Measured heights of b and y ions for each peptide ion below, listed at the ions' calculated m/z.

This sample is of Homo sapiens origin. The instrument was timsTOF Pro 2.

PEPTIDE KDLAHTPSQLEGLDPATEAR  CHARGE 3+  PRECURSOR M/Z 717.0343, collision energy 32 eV
246.156,386 "y2";
322.672,565 "y6^2+";
489.754,622 "b9^2+";
546.296,661 "b10^2+";
565.309,400 "b5";
610.817,719 "b11^2+";
639.328,941 "b12^2+";
644.336,762 "y6";
666.357,709 "b6";
695.870,512 "b13^2+";
742.373,613 "y14^2+";
753.383,999 "b14^2+";
759.363,579 "y7";
850.442,854 "b8";
861.426,618 "y16^2+";
872.447,753 "y8";
929.469,526 "y9";
987.992,893 "b19^2+";
1011.000,497 "y19^2+";
1058.511,376 "y10";
1091.584,492 "b10";
1171.595,309 "y11"

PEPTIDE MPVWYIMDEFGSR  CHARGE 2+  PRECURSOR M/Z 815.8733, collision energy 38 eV
328.169,579 "b3";
466.241,868 "y4";
514.248,324 "b4";
595.283,284 "y5";
677.312,343 "b5";
710.310,638 "y6";
790.396,376 "b6";
841.351,182 "y7";
954.435,999 "y8";
1036.463,667 "b8";
1117.498,368 "y9";
1165.506,266 "b9";
1303.578,871 "y10";
1499.699,113 "y12"

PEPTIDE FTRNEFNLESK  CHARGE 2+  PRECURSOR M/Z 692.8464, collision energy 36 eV
234.145,999 "y2";
363.187,749 "y3";
590.314,632 "y5";
648.310,816 "b5";
737.383,492 "y6";
795.378,632 "b6";
909.421,463 "b7";
980.468,558 "y8";
1022.505,742 "b8";
1151.548,661 "b9";
1238.580,162 "b10"

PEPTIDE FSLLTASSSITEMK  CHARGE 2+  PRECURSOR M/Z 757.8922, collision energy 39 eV
278.153,243 "y2";
348.192,322 "b3";
461.276,358 "b4";
508.244,261 "y4";
562.324,279 "b5";
621.328,282 "y5";
633.361,270 "b6";
708.360,273 "y6";
795.392,246 "y7";
882.424,313 "y8";
953.461,419 "y9";
1054.509,999 "y10";
1167.593,507 "y11";
1280.677,115 "y12";
1367.709,58 "y13"

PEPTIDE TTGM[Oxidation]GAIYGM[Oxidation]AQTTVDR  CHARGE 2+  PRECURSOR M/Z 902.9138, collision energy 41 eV
290.146,585 "y2";
389.214,320 "y3";
490.262,222 "y4";
535.218,403 "b6";
591.310,588 "y5";
648.302,338 "b7";
719.368,370 "y6";
790.405,679 "y7";
811.365,999 "b8";
937.441,127 "y8";
994.462,545 "y9";
1015.422,349 "b10";
1086.459,418 "b11";
1157.526,396 "y10";
1270.610,378 "y11";
1315.566,214 "b13";
1341.647,352 "y12";
1398.668,200 "y13"